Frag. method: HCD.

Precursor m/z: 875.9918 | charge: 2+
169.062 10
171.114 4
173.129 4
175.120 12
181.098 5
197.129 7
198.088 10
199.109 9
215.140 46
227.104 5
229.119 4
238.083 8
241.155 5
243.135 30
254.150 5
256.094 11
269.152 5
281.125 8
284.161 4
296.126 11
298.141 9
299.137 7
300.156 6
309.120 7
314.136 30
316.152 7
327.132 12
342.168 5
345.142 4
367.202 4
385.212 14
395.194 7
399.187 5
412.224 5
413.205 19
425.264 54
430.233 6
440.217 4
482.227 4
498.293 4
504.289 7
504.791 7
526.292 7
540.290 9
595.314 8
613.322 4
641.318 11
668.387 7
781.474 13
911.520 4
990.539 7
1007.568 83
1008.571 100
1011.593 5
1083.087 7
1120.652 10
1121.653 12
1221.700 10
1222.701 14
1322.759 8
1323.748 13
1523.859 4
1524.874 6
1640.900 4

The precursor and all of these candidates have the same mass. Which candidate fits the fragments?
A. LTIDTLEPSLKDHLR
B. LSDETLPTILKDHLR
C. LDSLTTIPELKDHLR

C, sequence LDSLTTIPELKDHLR. Match counts for b and y ions: 6 for A, 6 for B and 12 for C.

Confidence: firm, 99%
Ions assigned:
m/z 175.120: y1
m/z 425.264: y3
m/z 540.290: y4
m/z 668.387: y5
m/z 781.474: y6
m/z 1007.568: y8
m/z 504.289: y8++
m/z 1120.652: y9
m/z 1221.700: y10
m/z 1322.759: y11
m/z 229.119: b2
m/z 316.152: b3
m/z 990.539: y8-NH3
m/z 298.141: b3-H2O
m/z 613.322: b6-H2O
m/z 504.791: y8++ iso1
m/z 1008.571: y8 iso1
m/z 1121.653: y9 iso1
m/z 1222.701: y10 iso1